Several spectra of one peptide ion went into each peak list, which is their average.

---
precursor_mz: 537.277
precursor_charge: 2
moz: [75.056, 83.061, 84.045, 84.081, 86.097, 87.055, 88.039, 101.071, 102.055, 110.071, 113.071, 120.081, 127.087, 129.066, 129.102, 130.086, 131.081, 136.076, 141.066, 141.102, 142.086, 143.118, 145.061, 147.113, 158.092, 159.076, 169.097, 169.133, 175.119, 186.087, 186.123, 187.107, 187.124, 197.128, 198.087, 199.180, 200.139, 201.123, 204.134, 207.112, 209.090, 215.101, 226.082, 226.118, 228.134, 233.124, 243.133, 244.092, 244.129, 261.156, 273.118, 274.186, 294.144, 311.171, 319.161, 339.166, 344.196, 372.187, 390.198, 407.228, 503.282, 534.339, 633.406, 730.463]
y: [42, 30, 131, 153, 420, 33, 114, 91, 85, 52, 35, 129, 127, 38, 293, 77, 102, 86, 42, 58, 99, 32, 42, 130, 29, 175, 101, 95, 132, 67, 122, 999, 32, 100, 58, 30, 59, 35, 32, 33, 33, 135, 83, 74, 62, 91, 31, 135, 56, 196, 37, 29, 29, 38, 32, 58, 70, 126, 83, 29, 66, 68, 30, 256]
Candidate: DVENLIENK (99%)
Mods: none | Molecular formula: C45H76N12O18 | Monoisotopic mass: 1072.5401 Da | Bond coverage: 5 of 8 | Protein: Probable 3-deoxy-manno-octulosonic acid transferase (waaZ, P27241)
Peaks accounted for: 84.05: imm(E-18), 84.08: imm(K-17), 86.10: imm(L/I), 87.06: imm(N), 88.04: a1, 102.06: imm(E), 129.10: y1-18, 130.09: y1-17, 147.11: y1, 187.11: a2, 215.10: b2, 244.13: y2-17, 261.16: y2, 372.19: y3-18, 390.20: y3, 503.28: y4

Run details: Biological source: Escherichia coli. MS/MS fragmentation: HCD.